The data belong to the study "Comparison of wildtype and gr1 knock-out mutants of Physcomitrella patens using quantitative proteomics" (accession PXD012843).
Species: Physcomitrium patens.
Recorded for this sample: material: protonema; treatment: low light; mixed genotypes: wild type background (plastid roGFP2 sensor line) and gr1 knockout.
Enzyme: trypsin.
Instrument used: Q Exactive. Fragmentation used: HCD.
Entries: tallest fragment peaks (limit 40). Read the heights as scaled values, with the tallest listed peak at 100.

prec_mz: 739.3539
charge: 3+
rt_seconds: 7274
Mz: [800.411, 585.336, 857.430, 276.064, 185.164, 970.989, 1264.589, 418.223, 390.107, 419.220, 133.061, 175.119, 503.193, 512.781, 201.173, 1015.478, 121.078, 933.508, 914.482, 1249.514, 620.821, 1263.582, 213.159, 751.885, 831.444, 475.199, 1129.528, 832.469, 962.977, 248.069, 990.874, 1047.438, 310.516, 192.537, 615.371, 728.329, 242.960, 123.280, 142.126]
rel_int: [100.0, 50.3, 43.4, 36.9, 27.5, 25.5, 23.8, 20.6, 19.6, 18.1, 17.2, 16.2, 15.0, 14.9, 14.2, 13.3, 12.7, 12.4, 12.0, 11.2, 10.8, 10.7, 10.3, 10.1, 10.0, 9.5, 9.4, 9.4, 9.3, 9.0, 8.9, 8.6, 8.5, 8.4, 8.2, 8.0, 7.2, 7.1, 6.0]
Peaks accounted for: y1 = 175.119, a2 = 248.069, b2 = 276.064, b3 = 390.107, a4 = 475.199, b4 = 503.193, y9²⁺ = 512.781, y5 = 585.336, y11²⁺ = 620.821, y13²⁺ = 751.885, y14²⁺ = 800.411, y15²⁺ = 857.430, y17²⁺ = 970.989
Top candidate: DC[+57.0215]NLNPYVSEPARDPELAR 99%
Mods: carbamidomethylation on C2 | Chemical formula: C93H146N28O33S | Backbone bonds with an ion: 9 of 18 | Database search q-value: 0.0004 | Protein match: Uncharacterized protein (LOC112279263, A0A7I4DEZ7) | Neutral mass: 2215.040 Da